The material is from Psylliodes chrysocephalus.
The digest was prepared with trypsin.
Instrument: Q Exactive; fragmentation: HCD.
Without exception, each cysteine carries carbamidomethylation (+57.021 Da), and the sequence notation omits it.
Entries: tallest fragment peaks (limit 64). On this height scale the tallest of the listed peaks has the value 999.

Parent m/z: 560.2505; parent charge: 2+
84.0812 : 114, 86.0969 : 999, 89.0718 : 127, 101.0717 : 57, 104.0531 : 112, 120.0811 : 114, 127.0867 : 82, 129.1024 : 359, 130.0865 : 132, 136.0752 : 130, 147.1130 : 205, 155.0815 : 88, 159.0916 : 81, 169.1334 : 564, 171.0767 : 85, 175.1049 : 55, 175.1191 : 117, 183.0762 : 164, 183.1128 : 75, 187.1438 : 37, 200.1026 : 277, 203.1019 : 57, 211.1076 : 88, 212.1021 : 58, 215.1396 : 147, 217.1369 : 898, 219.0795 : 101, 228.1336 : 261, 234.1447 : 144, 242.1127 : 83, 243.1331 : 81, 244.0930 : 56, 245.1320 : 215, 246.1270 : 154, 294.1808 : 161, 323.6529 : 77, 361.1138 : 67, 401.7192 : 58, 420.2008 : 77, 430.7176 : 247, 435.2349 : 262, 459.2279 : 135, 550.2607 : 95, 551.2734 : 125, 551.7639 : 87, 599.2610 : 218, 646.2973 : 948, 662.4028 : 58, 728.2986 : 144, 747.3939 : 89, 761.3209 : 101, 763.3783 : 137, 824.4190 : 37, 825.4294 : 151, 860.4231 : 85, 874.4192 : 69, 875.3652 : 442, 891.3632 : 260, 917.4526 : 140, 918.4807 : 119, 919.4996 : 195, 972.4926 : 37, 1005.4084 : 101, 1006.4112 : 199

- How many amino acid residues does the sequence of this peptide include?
  Residue count: 9.

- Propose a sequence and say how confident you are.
    IMNDPENMR	0.99

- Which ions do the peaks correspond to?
  86.10: Imm-L/I
104.05: Imm-M
175.12: y1
217.14: a2
245.13: b2
323.65: y5(2+)
420.20: y3
646.30: y5
761.32: y6
875.37: y7
1006.41: y8
Another precursor seems to contribute: TTGPGGVDPYR [z=2] - b2 203.10, y3 435.23, y4 550.26, y7 763.38, y8 860.42, y9 917.45